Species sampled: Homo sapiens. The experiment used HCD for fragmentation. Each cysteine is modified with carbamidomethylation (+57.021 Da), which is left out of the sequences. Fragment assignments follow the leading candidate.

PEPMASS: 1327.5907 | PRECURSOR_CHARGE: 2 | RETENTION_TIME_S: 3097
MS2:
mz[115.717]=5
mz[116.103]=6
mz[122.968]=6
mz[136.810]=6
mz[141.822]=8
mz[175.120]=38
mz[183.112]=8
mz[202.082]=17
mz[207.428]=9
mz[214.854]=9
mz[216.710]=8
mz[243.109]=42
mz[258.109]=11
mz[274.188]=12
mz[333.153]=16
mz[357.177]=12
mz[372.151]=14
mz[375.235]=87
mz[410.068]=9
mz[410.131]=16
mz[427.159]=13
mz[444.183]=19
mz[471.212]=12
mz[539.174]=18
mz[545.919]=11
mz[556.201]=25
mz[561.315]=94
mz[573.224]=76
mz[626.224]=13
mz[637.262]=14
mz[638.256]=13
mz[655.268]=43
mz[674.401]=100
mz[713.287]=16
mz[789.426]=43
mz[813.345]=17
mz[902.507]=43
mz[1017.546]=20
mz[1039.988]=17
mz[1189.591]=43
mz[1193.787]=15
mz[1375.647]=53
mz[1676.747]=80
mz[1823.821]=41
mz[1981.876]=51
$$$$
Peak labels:
175.120,y1+
202.082,b2+
243.109,internal NQ
258.109,internal QE
274.188,y2+
357.177,internal QEV
372.151,internal NQE
375.235,y3+
427.159,b4-NH3+
444.183,b4+
556.201,b5-NH3+
561.315,y4+
573.224,b5+
655.268,b6-NH3+
674.401,y5+
789.426,y6+
813.345,b8-NH3+
902.507,y7+
1017.546,y8+
1189.591,y10+
1375.647,y12+
1676.747,y15+
1823.821,y16+
1981.876,y18+
ID: SNNQEVSAFGEDGEGDDLDLWTVR with an M+1 precursor - good, 90%
Mods: none
Formula: C111H165N31O45
Theoretical neutral mass: 2652.1576 Da
Taxon: Homo sapiens
Observed mass: 2653.167 Da (M+1 peak)
Order not shown by the fragments: S1-N2, N3-Q4, S7-A8, G10-D12, G13-E14, G15-D16